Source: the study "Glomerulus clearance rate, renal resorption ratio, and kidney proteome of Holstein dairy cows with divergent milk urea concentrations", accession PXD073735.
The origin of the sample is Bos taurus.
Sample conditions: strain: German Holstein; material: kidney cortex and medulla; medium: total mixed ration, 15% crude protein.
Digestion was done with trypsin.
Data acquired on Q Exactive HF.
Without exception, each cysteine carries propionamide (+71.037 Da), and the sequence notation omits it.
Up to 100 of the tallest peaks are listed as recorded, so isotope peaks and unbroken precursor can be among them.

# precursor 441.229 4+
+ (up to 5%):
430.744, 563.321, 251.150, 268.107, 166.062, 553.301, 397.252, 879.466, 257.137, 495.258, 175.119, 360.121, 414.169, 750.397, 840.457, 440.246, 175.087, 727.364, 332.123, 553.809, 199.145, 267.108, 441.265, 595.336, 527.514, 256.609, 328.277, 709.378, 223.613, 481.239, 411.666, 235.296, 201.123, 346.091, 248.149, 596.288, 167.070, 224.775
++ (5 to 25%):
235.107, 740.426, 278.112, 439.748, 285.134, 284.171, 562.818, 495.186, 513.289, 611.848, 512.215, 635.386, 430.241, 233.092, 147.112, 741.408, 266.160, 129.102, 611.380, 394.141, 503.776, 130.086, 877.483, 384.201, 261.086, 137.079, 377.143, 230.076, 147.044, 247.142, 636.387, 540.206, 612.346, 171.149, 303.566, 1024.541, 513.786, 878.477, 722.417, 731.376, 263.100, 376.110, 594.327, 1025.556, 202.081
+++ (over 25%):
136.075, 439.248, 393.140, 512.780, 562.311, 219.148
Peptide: YNDFVVFHETLLHK
ID confidence: near certain, 99%
PTMs: none; Calculated monoisotopic mass: 1760.8886 Da; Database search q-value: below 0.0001; From protein: Sorting nexin-8 (SNX8, Q2KHV6); Location: 105-118; Residues the ladder does not order: Y1-N2, T10-L11
What each peak is: y1-H2O 129.10, y1-NH3 130.09, Y immonium 136.08, Y immonium 13C 137.08, y1 147.11, VV-CO internal 171.15, VV internal 199.15, ND-CO internal 202.08, FV-CO internal 219.15, ND internal 230.08, DF-CO internal 235.11, FV internal 247.14, LH internal 251.15, FH-CO internal 257.14, b2-NH3 261.09, DF internal 263.10, y2-H2O 266.16, HE internal 267.11, b2 278.11, y2 284.17, FH internal 285.13, b3-NH3 376.11, NDF internal 377.14, VFH internal 384.20, b3 393.14, b3 13C 394.14, y3 397.25, y7-H2O^2 430.24, y7-H2O^2 13C 430.74, y7^2 439.25, y7^2 13C 439.75, y7^2 13C2 440.25, HETL internal 481.24, y8-H2O^2 503.78, y8^2 512.78, b4 540.21, y9-H2O^2 553.30, y9^2 562.31, y9^2 13C 562.82, y9^2 13C2 563.32, y5 611.38, y10^2 611.85, y10^2 13C 612.35, y6-H2O 722.42, y6 740.43, y7 877.48, y8 1024.54